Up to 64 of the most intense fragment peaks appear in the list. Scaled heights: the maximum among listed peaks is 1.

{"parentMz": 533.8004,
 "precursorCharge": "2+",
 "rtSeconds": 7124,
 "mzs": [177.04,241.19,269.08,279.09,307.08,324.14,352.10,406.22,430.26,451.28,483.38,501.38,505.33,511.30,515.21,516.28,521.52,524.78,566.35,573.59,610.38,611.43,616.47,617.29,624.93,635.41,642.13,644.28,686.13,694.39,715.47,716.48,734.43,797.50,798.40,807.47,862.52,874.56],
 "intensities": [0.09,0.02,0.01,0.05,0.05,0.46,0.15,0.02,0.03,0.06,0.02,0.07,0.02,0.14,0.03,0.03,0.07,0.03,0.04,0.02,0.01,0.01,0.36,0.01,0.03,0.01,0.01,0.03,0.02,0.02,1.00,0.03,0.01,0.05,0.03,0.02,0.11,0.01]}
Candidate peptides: {"(+57.02)-FFVDAGLIK": "85%"}
PTMs: carbamidomethylation on the N-terminus | Molecular formula: C52H79N11O13 | Theoretical neutral mass: 1065.5859 Da | Bond coverage: 7 of 8 | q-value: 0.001 | Protein: Lipoprotein (NWMN_0782, A0A0H3K6X5) | Precursor neutral mass: 1065.586 Da | Order not shown by the fragments: I8-K9
Peak labels: a1 (177.04) | a2 (324.14) | b2 (352.10) | y4 (430.26) | b3 (451.28) | y5-H2O (483.38) | y5 (501.38) | p-H2O^2+ (524.78) | b4 (566.35) | y6 (616.47) | y6 isotope (617.29) | b6 (694.39) | y7 (715.47) | y7 isotope (716.48) | b7 (807.47) | y8 (862.52)

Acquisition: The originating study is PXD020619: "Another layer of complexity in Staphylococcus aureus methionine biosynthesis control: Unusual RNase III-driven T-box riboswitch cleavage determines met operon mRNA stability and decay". The analysed material came from Staphylococcus aureus subsp. aureus str. Newman. The proteins had been digested by trypsin. The method of fragmentation was CID. The fragment scans are low resolution (about ±0.5 m/z).